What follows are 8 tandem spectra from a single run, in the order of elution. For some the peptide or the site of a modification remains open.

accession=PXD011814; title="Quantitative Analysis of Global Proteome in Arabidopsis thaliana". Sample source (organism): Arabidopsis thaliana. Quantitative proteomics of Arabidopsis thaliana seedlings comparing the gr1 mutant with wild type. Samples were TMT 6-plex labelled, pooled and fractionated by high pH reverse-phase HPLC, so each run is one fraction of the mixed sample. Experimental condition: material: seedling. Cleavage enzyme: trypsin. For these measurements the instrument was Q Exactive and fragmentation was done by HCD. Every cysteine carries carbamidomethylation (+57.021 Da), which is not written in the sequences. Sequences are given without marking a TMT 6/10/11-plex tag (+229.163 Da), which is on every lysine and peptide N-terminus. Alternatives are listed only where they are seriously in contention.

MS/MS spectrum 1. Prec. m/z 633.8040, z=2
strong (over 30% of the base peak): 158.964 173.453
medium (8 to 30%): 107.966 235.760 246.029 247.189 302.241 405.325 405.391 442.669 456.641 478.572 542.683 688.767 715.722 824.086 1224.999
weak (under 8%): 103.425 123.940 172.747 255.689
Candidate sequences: none found

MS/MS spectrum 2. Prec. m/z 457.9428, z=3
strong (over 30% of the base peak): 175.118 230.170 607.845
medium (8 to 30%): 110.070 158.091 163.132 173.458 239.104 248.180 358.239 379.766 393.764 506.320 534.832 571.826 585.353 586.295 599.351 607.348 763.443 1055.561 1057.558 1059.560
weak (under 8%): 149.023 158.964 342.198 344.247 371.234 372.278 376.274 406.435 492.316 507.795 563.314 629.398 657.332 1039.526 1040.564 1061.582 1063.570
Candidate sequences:
#1 QKAPQGER, probability 0.90
What each peak is: y_1 = 175.118; y_5 = 586.295; y_6 = 657.332; y_7++ = 507.795; b_3++ = 393.764; b_5++ = 506.320; b_6++ = 534.832; b_7++ = 599.351; y_1-NH3 = 158.091; cleaved tag = 230.170

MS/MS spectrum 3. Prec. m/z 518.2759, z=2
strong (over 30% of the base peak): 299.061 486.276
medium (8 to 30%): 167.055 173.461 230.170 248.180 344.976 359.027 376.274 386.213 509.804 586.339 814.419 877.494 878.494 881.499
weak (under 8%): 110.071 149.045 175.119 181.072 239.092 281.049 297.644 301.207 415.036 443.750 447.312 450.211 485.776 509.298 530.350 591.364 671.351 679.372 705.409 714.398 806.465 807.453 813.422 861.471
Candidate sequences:
#1 AVADQM(+15.99)R, probability 0.55
What each peak is: y_1 = 175.119; y_3 = 450.211; b_1 = 301.207; b_4 = 586.339; b_5 = 714.398; y_3-CH4SO = 386.213; p-CH4SO++ = 486.276; cleaved tag = 230.170

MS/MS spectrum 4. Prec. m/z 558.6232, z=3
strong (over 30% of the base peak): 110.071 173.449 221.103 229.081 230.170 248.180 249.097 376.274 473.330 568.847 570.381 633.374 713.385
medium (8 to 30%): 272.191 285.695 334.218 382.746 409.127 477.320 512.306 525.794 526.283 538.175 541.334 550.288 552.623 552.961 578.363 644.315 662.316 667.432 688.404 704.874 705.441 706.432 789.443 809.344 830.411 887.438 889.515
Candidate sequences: unidentified

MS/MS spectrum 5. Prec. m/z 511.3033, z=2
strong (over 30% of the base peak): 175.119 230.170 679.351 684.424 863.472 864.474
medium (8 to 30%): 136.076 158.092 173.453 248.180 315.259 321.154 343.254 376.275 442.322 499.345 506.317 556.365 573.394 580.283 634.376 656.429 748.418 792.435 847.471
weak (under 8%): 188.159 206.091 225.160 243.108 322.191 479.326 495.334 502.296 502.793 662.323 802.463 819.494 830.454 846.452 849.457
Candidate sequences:
#1 IVGGQYR, probability 0.90
What each peak is: y_1 = 175.119; y_5 = 580.283; y_6 = 679.351; b_1 = 343.254; b_2 = 442.322; b_3 = 499.345; b_4 = 556.365; b_5 = 684.424; y_1-NH3 = 158.092; y_2-NH3 = 321.154; y_6-NH3 = 662.323; b_6-NH3 = 830.454; a_1 = 315.259; a_5 = 656.429; p-H2O++ = 502.296; p-NH3++ = 502.793; int(GGQ) = 243.108; imm(Y) = 136.076; cleaved tag = 230.170

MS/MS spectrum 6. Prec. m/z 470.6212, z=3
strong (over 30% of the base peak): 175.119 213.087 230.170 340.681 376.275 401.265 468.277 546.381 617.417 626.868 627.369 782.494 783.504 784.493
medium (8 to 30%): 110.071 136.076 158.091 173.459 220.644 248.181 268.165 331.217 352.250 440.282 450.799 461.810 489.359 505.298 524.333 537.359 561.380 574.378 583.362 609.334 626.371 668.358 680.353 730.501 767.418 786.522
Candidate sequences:
#1 THPDLAGLK, probability 0.98
What each peak is: y_1 = 376.275; y_2 = 489.359; y_3 = 546.381; y_4 = 617.417; y_5 = 730.501; b_1 = 331.217; b_2 = 468.277; b_4 = 680.353; b_4++ = 340.681; a_2 = 440.282; imm(H) = 110.071; cleaved tag = 230.170

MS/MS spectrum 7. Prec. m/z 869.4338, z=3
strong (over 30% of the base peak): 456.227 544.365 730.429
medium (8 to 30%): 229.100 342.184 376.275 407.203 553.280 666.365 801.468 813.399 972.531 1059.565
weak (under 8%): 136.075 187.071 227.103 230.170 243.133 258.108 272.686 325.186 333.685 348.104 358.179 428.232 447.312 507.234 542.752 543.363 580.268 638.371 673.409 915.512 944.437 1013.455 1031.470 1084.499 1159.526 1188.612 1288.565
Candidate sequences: no peptide assigned

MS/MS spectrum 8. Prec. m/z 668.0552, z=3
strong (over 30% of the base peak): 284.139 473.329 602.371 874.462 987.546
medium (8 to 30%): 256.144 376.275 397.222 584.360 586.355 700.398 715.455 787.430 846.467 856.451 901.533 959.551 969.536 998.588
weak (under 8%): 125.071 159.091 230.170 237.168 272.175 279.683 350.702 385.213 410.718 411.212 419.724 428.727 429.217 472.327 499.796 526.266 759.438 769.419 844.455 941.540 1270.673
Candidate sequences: none found